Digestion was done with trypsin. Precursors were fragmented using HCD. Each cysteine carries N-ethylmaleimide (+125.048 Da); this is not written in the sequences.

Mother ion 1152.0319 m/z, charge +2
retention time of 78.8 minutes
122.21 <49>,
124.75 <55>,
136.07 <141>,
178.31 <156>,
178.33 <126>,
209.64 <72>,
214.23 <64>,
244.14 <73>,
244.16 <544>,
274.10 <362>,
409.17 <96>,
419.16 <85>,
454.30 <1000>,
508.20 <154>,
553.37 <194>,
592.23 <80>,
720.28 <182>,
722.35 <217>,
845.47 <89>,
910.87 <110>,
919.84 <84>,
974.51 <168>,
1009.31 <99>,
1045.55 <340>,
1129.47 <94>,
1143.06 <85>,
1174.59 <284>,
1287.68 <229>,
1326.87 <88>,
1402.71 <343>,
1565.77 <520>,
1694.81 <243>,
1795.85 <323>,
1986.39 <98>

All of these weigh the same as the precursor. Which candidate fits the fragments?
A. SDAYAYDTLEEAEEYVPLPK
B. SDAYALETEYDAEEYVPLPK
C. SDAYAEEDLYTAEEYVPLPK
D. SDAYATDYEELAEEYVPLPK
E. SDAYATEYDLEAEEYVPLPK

E - SDAYATEYDLEAEEYVPLPK. Count the b and y ions that match: 11 for A, 9 for B, 9 for C, 11 for D and 15 for E.

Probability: 99%
Interpreted peaks: 244.16 is y2, 454.30 is y4, 553.37 is y5, 845.47 is y7, 974.51 is y8, 1045.55 is y9, 1174.59 is y10, 1287.68 is y11, 1402.71 is y12, 1565.77 is y13, 1694.81 is y14, 1795.85 is y15, 274.10 is b3, 508.20 is b5, 1129.47 is b10, 419.16 is b4-H2O, 720.28 is b7-H2O, 136.07 is imm(Y)